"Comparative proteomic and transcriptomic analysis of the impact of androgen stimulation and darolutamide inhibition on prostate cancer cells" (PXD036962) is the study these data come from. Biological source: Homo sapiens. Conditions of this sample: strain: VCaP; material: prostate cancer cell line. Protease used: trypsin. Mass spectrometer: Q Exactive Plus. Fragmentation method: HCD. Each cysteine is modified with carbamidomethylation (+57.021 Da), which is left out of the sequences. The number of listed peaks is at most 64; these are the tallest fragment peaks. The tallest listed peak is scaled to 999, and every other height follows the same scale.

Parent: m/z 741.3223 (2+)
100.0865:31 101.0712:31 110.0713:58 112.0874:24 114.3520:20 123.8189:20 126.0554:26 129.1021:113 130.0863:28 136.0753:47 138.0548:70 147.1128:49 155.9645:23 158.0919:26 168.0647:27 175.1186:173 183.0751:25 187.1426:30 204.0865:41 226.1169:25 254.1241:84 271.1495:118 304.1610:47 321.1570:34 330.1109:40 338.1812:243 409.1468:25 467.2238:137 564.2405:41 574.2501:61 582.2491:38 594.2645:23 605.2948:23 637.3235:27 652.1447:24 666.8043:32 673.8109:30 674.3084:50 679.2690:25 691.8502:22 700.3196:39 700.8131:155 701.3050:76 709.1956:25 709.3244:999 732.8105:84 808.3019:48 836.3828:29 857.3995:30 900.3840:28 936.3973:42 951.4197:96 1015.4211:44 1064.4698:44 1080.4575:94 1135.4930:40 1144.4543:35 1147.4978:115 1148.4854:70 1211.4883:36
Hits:
1. NRPM[Oxidation]QQEDEYR	90%
PTMs: oxidation on M4 | Formula: C59H92N20O23S | Theoretical neutral mass: 1480.6365 Da | Precursor mass error: -4.3 ppm | Cleavages seen: 5 of 10 | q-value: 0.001 | Protein match: Autophagy-related protein 2 homolog B (ATG2B, Q96BY7) | Position in protein: 355-365
Fragment assignments:
mz,ion
101.0712,Imm-Q
112.0874,Imm-R-NH3
136.0753,Imm-Y
158.0919,y1-NH3
175.1186,y1
254.1241,b2-NH3
271.1495,b2
321.1570,y2-NH3
338.1812,y2
467.2238,y3
564.2405,y4-H2O
582.2491,y4
709.3244,p-CH4SO^2+
732.8105,p-NH3^2+
900.3840,b7
951.4197,b8-CH4SO
1015.4211,b8
1144.4543,b9
1147.4978,y9-CH4SO
1211.4883,y9